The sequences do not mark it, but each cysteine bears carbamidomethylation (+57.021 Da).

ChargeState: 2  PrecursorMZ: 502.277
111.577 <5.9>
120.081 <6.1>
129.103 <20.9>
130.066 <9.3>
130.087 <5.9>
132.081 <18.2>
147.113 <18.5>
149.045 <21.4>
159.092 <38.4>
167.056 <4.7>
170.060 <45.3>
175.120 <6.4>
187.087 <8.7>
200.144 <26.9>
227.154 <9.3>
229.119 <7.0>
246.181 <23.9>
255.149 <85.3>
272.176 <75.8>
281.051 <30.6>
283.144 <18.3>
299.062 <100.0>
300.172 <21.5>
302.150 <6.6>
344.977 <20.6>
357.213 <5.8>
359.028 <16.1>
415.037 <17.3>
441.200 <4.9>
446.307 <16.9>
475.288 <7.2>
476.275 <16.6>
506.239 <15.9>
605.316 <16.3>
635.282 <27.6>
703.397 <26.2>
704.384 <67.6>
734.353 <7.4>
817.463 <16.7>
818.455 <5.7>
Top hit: WLVETQ(+0.98)VK
Match probability: 0.99
Mods: deamidation on Q6; Theoretical neutral mass: 1002.5386 Da; Share of listed intensity explained: 36%; Bonds covered: 6 of 7; Organism: Homo sapiens
Fragment annotation:
111.577 <5.9> unassigned
120.081 <6.1> unassigned
129.103 <20.9> y1-H2O
130.066 <9.3> unassigned
130.087 <5.9> y1-NH3
132.081 <18.2> unassigned
147.113 <18.5> y1
149.045 <21.4> unassigned
159.092 <38.4> Imm-W
167.056 <4.7> unassigned
170.060 <45.3> unassigned
175.120 <6.4> unassigned
187.087 <8.7> unassigned
200.144 <26.9> unassigned
227.154 <9.3> unassigned
229.119 <7.0> unassigned
246.181 <23.9> y2
255.149 <85.3> unassigned
272.176 <75.8> a2
281.051 <30.6> unassigned
283.144 <18.3> unassigned
299.062 <100.0> unassigned
300.172 <21.5> b2
302.150 <6.6> unassigned
344.977 <20.6> unassigned
357.213 <5.8> y3-H2O
359.028 <16.1> unassigned
415.037 <17.3> unassigned
441.200 <4.9> unassigned
446.307 <16.9> unassigned
475.288 <7.2> unassigned
476.275 <16.6> y4
506.239 <15.9> unassigned
605.316 <16.3> y5
635.282 <27.6> unassigned
703.397 <26.2> unassigned
704.384 <67.6> y6
734.353 <7.4> unassigned
817.463 <16.7> y7
818.455 <5.7> unassigned

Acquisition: Origin (species): Homo sapiens. Digestion enzyme: trypsin. How were the ions fragmented? By HCD.